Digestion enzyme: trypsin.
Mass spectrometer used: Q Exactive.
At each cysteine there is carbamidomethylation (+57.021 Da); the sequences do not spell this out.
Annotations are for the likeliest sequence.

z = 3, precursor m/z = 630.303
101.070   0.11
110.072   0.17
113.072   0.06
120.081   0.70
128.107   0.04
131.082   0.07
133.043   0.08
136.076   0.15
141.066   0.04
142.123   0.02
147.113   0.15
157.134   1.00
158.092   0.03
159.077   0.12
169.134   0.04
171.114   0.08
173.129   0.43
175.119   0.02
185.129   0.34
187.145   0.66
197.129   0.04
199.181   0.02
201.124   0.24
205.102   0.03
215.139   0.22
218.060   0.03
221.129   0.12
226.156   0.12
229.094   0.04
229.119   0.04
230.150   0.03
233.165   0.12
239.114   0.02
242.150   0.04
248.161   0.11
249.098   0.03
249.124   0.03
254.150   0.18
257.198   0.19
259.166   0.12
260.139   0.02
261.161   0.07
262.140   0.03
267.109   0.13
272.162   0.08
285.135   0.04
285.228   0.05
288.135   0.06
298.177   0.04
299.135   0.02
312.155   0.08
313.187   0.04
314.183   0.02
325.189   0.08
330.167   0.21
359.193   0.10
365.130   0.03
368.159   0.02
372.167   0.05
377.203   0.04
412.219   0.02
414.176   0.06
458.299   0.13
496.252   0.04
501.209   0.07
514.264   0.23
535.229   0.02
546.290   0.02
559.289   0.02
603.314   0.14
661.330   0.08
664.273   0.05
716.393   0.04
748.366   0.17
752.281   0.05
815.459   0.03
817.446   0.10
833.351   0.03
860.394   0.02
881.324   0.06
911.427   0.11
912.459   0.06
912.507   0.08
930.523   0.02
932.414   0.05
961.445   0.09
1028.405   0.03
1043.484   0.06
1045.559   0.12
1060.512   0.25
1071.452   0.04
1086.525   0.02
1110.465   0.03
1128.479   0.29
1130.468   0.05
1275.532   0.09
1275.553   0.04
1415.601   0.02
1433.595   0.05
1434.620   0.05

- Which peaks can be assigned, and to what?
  {"y1": 147.11, "y2": 248.16, "y3": 377.20, "y4": 514.26, "y5": 661.33, "y6": 748.37, "y7": 911.43, "y8": 1071.45, "y9": 1128.48, "y10": 1275.55, "b2": 185.13, "b3": 242.15, "y2-H2O": 230.15, "y3-H2O": 359.19, "y4-H2O": 496.25, "y4-NH3 2+": 249.12, "y9-H2O": 1110.47, "y12-H2O": 1415.60, "b4-H2O": 325.19, "a2": 157.13, "internal-LGT-H2O": 254.15, "internal-LGT": 272.16, "internal-FGC": 365.13, "internal-HET": 368.16, "internal-SFH": 372.17, "internal-FHE": 414.18, "internal-SFHE": 501.21, "internal-YSFH": 535.23, "imm. H": 110.07, "imm. F": 120.08, "imm. C(cam)": 133.04, "imm. Y": 136.08}

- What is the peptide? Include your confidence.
  ALGTIGTFGCYSFHETK
Probability correct: 99%
Another precursor seems to contribute: TLDITIGGNLDK (2+), giving b2 215.14, y2 262.14, b3 330.17, y5 546.29, y6 603.31, y7 716.39, y8 817.45, y9 930.52, y10 1045.56